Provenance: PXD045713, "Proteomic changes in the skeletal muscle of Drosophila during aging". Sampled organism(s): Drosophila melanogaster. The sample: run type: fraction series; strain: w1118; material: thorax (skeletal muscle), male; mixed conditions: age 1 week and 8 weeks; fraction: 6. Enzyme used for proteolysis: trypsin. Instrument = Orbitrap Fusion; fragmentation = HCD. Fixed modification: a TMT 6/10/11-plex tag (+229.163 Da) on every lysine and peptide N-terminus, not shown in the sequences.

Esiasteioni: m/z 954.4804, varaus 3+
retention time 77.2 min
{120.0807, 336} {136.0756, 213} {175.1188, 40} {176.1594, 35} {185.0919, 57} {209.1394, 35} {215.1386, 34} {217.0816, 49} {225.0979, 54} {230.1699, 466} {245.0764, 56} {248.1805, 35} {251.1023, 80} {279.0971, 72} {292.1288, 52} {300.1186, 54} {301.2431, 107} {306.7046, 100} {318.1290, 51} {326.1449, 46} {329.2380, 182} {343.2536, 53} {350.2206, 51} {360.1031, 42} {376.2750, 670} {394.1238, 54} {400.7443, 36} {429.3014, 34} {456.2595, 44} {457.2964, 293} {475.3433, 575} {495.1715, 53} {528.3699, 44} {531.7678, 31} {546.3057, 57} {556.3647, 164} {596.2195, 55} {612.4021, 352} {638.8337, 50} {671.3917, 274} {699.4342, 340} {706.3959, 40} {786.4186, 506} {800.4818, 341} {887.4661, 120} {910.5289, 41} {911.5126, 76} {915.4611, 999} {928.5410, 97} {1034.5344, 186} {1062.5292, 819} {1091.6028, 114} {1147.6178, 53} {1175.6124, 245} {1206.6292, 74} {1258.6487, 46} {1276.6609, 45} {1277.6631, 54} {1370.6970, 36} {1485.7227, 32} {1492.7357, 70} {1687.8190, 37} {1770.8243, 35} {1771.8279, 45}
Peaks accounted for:
| m/z | ion |
|---|---|
| 376.2750 | y1 +K |
| 475.3433 | y2 +V |
| 612.4021 | y3 +H |
| 306.7046 | y3 2+ |
| 699.4342 | y4 +S |
| 350.2206 | y4 2+ |
| 800.4818 | y5 +T |
| 400.7443 | y5 2+ |
| 928.5410 | y6 +Q |
| 1091.6028 | y7 +Y |
| 546.3057 | y7 2+ |
| 1206.6292 | y8 +D |
| 329.2380 | b1 +V |
| 457.2964 | b2 +Q |
| 556.3647 | b3 +V |
| 671.3917 | b4 +D |
| 786.4186 | b5 +D |
| 915.4611 | b6 +E |
| 1062.5292 | b7 +F |
| 1175.6124 | b8 +I |
| 1276.6609 | b9 +T |
| 1492.7357 | b11 +TD |
| 1770.8243 | b13 +YD |
| 910.5289 | y6-H2O |
| 911.5126 | y6-NH3 |
| 456.2595 | y6-NH3 2+ |
| 1258.6487 | b9-H2O |
| 301.2431 | a1 |
| 429.3014 | a2 |
| 528.3699 | a3 |
| 887.4661 | a6 |
| 1034.5344 | a7 |
| 1147.6178 | a8 |
| 215.1386 | internal IT |
| 217.0816 | internal TD |
| 225.0979 | internal SH |
| 245.0764 | internal DE |
| 251.1023 | internal DY-CO |
| 279.0971 | internal DY |
| 292.1288 | internal YQ |
| 300.1186 | internal TTD-H2O |
| 318.1290 | internal TTD |
| 326.1449 | internal TSH |
| 360.1031 | internal DDE |
| 394.1238 | internal DYD |
| 495.1715 | internal TDYD |
| 120.0807 | Imm-F |
| 136.0756 | Imm-Y |
| 230.1699 | cleaved tag |
| 1277.6631 | b9 iso1 |
| 1771.8279 | b13 iso1 |
Plausible peptides:
- VQVDDEFITTDYDYQTSHVK [0.99]
Elemental formula: C122[13C]8H195N27[15N]2O43
Precursor mass error: +0.7 ppm
Matched intensity: 94%
Bond coverage: 18 of 19
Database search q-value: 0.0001
From protein: Inositol-3-phosphate synthase (Inos, O97477)
Position in protein: 16-35
Species: Drosophila melanogaster
Neutral mass: 2860.419 Da